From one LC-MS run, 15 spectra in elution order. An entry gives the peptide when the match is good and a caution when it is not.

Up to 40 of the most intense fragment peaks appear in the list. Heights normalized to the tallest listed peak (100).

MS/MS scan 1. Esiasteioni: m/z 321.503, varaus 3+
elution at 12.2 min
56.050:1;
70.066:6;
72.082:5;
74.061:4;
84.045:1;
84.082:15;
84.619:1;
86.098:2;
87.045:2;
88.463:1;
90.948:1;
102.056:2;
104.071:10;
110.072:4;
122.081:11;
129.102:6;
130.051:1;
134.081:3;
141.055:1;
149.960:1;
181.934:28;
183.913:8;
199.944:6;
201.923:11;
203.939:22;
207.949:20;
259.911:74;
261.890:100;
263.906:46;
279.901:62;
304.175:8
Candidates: unassigned

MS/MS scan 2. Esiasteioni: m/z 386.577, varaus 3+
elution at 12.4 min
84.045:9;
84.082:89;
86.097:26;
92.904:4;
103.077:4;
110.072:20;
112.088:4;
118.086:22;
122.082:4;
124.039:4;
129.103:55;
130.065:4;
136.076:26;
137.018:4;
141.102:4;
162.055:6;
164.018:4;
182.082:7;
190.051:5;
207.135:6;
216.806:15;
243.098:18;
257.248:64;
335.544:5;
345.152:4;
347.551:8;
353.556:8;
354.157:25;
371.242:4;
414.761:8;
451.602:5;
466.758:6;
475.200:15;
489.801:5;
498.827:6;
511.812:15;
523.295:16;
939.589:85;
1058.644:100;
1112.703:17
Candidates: no peptide assigned

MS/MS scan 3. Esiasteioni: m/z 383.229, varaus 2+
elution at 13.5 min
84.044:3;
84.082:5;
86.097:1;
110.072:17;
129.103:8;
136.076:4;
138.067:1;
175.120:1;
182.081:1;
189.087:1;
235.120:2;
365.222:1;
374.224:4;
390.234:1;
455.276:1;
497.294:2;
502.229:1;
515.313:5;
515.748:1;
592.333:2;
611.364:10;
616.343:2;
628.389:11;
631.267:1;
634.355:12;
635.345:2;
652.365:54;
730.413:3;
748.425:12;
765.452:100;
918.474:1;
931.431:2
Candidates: unidentified

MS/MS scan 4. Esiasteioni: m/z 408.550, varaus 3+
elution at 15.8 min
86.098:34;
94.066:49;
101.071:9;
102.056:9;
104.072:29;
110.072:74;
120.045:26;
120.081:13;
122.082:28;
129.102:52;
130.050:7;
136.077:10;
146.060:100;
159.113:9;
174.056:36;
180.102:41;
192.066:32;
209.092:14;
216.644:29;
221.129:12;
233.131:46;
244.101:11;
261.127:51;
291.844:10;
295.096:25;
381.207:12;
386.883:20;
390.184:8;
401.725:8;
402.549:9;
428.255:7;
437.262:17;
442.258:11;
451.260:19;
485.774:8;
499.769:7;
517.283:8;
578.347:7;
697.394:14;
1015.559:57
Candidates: no reliable match

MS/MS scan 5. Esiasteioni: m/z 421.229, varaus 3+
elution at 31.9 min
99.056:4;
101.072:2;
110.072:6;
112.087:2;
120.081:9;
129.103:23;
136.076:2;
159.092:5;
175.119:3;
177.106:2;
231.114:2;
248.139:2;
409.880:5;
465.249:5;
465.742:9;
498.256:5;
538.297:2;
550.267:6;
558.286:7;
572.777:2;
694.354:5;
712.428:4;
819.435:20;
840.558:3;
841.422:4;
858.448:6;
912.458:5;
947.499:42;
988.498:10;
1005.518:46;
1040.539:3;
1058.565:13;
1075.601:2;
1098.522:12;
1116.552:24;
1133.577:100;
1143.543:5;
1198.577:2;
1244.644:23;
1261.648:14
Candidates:
#1 KQFFGRHRW (98%)
Peaks accounted for:
immonium Q	101.07
immonium H	110.07
immonium R-NH3	112.09
immonium F	120.08
immonium W	159.09
y3	498.26
y5-NH3	694.35
y6-NH3	841.42
y6	858.45
y7-NH3	988.50
y7	1005.52
b8-NH3	1040.54
y8-NH3	1116.55
y8	1133.58

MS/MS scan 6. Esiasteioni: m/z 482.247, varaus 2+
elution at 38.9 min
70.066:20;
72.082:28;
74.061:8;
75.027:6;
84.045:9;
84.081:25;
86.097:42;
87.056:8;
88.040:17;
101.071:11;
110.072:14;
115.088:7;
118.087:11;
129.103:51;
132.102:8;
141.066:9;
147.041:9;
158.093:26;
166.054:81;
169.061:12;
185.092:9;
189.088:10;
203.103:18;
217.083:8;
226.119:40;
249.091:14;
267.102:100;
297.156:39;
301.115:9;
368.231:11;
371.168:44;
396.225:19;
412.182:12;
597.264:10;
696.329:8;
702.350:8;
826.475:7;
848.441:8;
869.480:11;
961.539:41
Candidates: no confident match

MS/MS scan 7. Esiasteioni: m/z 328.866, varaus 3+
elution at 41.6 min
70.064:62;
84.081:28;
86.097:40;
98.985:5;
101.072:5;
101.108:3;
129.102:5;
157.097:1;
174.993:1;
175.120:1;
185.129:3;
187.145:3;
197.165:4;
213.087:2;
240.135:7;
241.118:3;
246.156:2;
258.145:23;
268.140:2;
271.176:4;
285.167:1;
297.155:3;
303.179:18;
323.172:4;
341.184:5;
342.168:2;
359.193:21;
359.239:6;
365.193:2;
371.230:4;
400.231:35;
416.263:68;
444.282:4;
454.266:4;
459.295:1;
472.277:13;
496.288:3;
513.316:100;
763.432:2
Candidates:
#1 KETLPGARI (95%)
Peaks accounted for:
immonium P	70.06
immonium K-NH3	84.08
immonium L/I	86.10
a1	101.11
b2-H2O	240.14
b2-NH3	241.12
b2	258.15
y2-NH3	271.18
b5++	285.17
b3-H2O	341.18
b3-NH3	342.17
b3	359.19
y3	359.24
y4	416.26
a4	444.28
b4-H2O	454.27
b4	472.28
y5-NH3	496.29
y5	513.32

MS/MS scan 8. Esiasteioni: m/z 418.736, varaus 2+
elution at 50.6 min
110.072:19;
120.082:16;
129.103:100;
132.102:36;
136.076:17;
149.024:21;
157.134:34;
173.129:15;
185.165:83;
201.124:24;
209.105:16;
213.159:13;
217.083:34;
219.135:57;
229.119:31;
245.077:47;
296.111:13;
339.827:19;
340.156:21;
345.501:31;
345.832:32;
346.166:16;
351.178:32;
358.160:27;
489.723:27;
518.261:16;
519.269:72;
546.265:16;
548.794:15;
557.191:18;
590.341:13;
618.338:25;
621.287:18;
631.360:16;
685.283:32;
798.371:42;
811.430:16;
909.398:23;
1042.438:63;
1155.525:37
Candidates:
#1 HAAAPAVSL (95%)
Peaks accounted for:
immonium H	110.07
y1	132.10
y2-H2O	201.12
b2	209.11
y2	219.14
b4	351.18
b6	519.27
a7	590.34
b7	618.34

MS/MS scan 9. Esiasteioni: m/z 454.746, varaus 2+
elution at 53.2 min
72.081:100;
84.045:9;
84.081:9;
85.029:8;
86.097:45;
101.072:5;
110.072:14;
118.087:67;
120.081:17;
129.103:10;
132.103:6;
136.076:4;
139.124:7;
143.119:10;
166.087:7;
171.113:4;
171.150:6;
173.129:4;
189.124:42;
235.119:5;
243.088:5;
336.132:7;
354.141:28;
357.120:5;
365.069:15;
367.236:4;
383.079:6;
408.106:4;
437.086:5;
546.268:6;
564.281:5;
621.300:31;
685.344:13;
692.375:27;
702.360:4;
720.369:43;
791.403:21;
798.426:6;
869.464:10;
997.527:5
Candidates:
#1 SEHPLGVAV (95%)
Peaks accounted for:
immonium V	72.08
immonium E-H2O	84.05
immonium L/I	86.10
immonium H	110.07
y1	118.09
y2-H2O	171.11
y2	189.12
internal-HP	235.12
b3-H2O	336.13
b3	354.14
internal-PLGV	367.24
b5-H2O	546.27
b5	564.28
b6	621.30
a7	692.38
b7-H2O	702.36
b7	720.37
b8	791.40
Probable second peptide in the scan: RLYHDIAQQAF, charge 3, m/z 454.57; its peaks: y1 166.09, b5 685.34, b6 798.43, b7 869.46, b8 997.53

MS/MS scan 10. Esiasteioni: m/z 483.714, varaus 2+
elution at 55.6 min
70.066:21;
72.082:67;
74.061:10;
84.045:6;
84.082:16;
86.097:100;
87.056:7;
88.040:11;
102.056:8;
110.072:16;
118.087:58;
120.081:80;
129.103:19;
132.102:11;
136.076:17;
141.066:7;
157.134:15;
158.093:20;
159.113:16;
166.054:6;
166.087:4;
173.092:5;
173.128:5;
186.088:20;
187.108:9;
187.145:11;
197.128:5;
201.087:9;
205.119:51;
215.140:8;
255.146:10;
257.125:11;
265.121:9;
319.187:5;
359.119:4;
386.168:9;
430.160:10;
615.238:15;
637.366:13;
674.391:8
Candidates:
#1 NAAENDFSV (95%)
Peaks accounted for:
immonium V	72.08
immonium E-H2O	84.05
a1	87.06
immonium D	88.04
immonium E	102.06
y1	118.09
immonium F	120.08
a2	158.09
internal-AE-CO	173.09
b2	186.09
y2-H2O	187.11
internal-AE	201.09
y2	205.12
b3	257.13
internal-END	359.12
b4	386.17
internal-AEND	430.16
b6	615.24

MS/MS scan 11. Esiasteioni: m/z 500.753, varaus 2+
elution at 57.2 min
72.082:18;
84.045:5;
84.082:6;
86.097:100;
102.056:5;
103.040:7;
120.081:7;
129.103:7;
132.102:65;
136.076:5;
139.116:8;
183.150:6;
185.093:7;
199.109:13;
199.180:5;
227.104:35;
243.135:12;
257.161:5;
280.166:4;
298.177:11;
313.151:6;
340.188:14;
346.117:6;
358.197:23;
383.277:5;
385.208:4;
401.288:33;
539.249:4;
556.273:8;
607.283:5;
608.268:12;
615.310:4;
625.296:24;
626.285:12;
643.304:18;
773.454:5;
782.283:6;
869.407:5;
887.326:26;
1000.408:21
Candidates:
#1 SPISNGSPEL (95%)
Peaks accounted for:
immonium E-H2O	84.05
immonium L/I	86.10
immonium E	102.06
y1	132.10
b2	185.09
internal-PE-CO	199.11
internal-PE	227.10
y2-H2O	243.14
b3-H2O	280.17
b3	298.18
y3-H2O	340.19
y3	358.20
b4	385.21
b6-NH3	539.25
b6	556.27
a7	615.31
b7-H2O	625.30
b7-NH3	626.29
b7	643.30
b9	869.41

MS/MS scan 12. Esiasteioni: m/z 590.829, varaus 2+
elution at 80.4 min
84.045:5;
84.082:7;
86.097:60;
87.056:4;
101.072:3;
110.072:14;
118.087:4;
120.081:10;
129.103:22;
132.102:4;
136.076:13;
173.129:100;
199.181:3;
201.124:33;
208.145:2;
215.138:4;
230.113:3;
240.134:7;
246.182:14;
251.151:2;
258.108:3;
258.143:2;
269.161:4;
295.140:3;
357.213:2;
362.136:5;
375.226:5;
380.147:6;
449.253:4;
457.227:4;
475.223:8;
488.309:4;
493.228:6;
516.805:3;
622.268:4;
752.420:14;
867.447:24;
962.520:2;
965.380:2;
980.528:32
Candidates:
#1 SIIDYTLEKV (99%)
Peaks accounted for:
immonium E-H2O	84.05
immonium K-NH3	84.08
immonium L/I	86.10
y1	118.09
immonium Y	136.08
a2	173.13
b2	201.12
internal-TL	215.14
internal-EK-H2O	240.13
y2	246.18
internal-EK	258.14
y3-H2O	357.21
internal-DYT-H2O	362.14
y3	375.23
internal-DYT	380.15
y4	488.31
internal-IDYT	493.23
y6	752.42
y7	867.45
y8-H2O	962.52
y8	980.53

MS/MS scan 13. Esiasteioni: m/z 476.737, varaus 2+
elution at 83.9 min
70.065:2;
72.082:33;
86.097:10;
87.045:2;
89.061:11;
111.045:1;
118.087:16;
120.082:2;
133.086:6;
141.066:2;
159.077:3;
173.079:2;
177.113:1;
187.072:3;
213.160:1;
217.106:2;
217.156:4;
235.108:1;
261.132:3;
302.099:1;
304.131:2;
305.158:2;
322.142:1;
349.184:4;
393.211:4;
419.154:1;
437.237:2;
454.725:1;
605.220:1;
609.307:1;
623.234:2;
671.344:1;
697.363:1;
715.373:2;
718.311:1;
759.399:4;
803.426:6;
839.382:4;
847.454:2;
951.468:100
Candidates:
#1 GEDSSFLVV (90%)
Peaks accounted for:
immonium V	72.08
immonium L/I	86.10
y1	118.09
immonium F	120.08
a2	159.08
b2	187.07
y2	217.16
b3	302.10
internal-SSF-H2O	304.13
internal-SSF	322.14
b6-H2O	605.22
b6	623.23
b7-H2O	718.31

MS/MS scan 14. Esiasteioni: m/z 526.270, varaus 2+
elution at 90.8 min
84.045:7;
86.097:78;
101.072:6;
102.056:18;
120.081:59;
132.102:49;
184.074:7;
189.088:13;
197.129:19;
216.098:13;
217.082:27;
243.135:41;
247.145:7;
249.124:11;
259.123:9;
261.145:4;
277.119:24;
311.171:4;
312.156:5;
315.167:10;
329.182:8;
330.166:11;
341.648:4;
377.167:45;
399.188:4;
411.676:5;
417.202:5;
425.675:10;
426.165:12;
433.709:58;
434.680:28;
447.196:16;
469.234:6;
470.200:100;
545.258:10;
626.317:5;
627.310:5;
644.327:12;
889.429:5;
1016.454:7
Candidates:
#1 SEISQVFEI (99%)
Peaks accounted for:
immonium E-H2O	84.05
immonium L/I	86.10
immonium Q	101.07
immonium E	102.06
immonium F	120.08
y1	132.10
a2	189.09
internal-SQ	216.10
b2	217.08
y2-H2O	243.14
internal-VF	247.15
internal-FE-CO	249.12
y2	261.15
internal-FE	277.12
internal-ISQ-H2O	311.17
b3-H2O	312.16
internal-SQV	315.17
internal-ISQ	329.18
b3	330.17
b4-H2O	399.19
b4	417.20
b5	545.26
b6-H2O	626.32
b6	644.33

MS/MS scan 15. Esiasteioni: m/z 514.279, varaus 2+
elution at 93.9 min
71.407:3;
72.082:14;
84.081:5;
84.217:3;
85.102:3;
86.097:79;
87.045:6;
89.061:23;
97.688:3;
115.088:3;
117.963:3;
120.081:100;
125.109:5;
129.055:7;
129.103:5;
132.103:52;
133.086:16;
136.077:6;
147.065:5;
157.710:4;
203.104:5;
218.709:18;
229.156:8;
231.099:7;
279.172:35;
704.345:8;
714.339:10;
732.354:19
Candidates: unknown

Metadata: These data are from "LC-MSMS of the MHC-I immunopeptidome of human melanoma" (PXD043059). The sample comes from Homo sapiens. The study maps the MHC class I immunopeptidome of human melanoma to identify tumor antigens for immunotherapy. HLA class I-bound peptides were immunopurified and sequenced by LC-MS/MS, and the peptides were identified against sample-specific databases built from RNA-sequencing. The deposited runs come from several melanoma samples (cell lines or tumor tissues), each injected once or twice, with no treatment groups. Conditions of this sample: extract: MHC class I immunoprecipitated peptides. The peptides were not produced by a protease digestion step. The measurements were made on orbitrap.